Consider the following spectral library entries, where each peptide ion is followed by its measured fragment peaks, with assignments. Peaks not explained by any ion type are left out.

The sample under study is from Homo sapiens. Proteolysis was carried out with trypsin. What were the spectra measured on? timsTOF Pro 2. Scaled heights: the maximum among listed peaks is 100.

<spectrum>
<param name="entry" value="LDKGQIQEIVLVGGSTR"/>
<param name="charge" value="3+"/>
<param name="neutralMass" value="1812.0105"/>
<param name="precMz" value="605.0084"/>
<mz_array>689.389 576.306 477.240 912.474 788.457 1025.558 655.373 783.433 1124.636 542.292 1008.533 420.221 901.540 895.439 627.383</mz_array>
<intensity_array>100 84 72 55 45 31 22 22 17 14 13 12 10 9 7</intensity_array>
<assignment>"y7" "y6" "y5" "b8" "y8" "b9" "b6" "b7" "b10" "b5" "b9-NH3" "y4" "y9" "b8-NH3" "a6"</assignment>
</spectrum>
Reliability: firm, 99%